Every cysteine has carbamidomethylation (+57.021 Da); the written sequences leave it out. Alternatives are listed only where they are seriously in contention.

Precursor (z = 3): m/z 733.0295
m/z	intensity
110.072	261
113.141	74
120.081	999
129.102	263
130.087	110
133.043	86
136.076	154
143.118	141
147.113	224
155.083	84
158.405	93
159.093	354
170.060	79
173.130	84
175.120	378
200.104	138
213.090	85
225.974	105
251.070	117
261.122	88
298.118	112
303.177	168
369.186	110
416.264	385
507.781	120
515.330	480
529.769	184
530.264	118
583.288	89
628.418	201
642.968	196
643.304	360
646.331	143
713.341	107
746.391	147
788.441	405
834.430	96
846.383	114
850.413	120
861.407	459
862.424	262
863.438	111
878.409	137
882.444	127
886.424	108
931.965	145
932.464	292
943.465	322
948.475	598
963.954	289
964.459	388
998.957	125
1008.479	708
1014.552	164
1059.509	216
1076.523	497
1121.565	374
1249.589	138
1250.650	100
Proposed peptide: KGQVAFDDFIQCCIVLQR [90%]
Molecular formula: C96H153N27O28S2; Calculated mass: 2196.0820 Da; Explained intensity: 47%; Backbone bonds with an ion: 11 of 17; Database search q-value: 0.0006; Observed mass: 2196.067 Da
What each peak is: 175.120 [y1]; 303.177 [y2]; 416.264 [y3]; 515.330 [y4]; 628.418 [y5]; 788.441 [y6]; 948.475 [y7]; 1076.523 [y8]; 746.391 [b7]; 861.407 [b8]; 1008.479 [b9]; 1121.565 [b10]; 1059.509 [y8-NH3]; 530.264 [y8-NH3++]; 120.081 [imm F]; 133.043 [imm C(cam)]

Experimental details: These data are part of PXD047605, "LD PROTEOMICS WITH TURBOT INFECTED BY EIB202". The specimen is from Scophthalmus maximus. The sample was digested using trypsin. How were the spectra acquired? On Q Exactive HF, using HCD.